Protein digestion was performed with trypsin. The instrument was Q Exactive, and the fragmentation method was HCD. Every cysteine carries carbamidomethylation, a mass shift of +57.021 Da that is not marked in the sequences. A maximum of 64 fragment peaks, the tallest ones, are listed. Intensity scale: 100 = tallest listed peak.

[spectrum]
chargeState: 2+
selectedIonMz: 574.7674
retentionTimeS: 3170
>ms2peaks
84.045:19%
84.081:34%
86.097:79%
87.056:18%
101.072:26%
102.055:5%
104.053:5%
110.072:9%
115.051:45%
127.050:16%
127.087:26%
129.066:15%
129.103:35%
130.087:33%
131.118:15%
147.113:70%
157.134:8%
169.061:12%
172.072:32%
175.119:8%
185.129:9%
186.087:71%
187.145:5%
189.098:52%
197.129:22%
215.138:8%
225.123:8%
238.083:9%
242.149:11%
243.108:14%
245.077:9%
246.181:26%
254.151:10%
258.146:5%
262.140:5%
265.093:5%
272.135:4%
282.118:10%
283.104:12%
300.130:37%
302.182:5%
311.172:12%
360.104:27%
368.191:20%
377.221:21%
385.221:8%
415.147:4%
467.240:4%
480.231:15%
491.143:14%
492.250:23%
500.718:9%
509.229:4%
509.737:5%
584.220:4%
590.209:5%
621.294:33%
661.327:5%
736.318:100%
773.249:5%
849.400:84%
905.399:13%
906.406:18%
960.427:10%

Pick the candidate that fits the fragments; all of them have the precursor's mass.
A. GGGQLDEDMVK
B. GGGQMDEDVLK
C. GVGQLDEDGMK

GGGQLDEDMVK, candidate A. b and y ions matched in the spectrum: 10 for A, 5 for B and 1 for C.

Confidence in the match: 0.99
Marked peaks: {"y1 +K": 147.113, "y2 +V": 246.181, "y3 +M": 377.221, "y4 +D": 492.250, "y5 +E": 621.294, "y6 +D": 736.318, "y7 +L": 849.400, "b2 +GG": 115.051, "b3 +G": 172.072, "b4 +Q": 300.130, "y1-H2O": 129.103, "y1-NH3": 130.087, "y8-NH3": 960.427, "y8-H2O^2": 480.231, "y9-NH3^2": 509.229, "b4-H2O": 282.118, "b4-NH3": 283.104, "a2": 87.056, "a4": 272.135, "GQ internal": 186.087, "QL internal": 242.149, "GGQ internal": 243.108, "DE internal": 245.077, "DED internal": 360.104, "DEDM internal": 491.143, "imm(E-H2O)": 84.045, "imm(K-NH3)": 84.081, "imm(L/I)": 86.097, "imm(Q)": 101.072, "imm(E)": 102.055, "imm(M)": 104.053}